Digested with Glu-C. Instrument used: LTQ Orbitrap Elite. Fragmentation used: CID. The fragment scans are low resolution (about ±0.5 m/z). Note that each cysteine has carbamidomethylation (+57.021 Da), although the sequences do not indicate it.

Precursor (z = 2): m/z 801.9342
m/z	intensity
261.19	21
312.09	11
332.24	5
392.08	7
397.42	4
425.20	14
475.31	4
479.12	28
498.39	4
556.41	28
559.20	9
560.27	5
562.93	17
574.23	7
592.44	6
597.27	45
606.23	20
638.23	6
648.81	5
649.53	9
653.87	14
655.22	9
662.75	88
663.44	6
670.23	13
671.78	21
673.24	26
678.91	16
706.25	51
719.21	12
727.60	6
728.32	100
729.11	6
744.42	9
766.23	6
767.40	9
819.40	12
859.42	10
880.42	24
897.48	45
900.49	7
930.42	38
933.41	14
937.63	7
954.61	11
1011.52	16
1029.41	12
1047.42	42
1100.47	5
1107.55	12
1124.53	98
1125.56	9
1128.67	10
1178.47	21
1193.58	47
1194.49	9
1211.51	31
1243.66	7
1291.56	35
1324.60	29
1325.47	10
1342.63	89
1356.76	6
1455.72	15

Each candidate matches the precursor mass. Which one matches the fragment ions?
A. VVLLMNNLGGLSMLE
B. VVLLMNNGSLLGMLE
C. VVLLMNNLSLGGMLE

Option A, VVLLMNNLGGLSMLE.

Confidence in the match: almost certain
Peak assignments: 261.19: y2; 392.08: y3; 479.12: y4; 706.25: y7; 819.40: y8; 933.41: y9; 1047.42: y10; 1178.47: y11; 1291.56: y12; 312.09: b3; 425.20: b4; 556.41: b5; 670.23: b6; 897.48: b8; 954.61: b9; 1011.52: b10; 1124.53: b11; 1211.51: b12; 1342.63: b13; 1455.72: b14; 574.23: y5-H2O; 1029.41: y10-H2O; 766.23: b7-H2O; 767.40: b7-NH3; 880.42: b8-NH3; 1107.55: b11-NH3; 1193.58: b12-H2O; 1324.60: b13-H2O; 1125.56: b11 M+1; 1194.49: b12-H2O M+1; 1325.47: b13-H2O M+1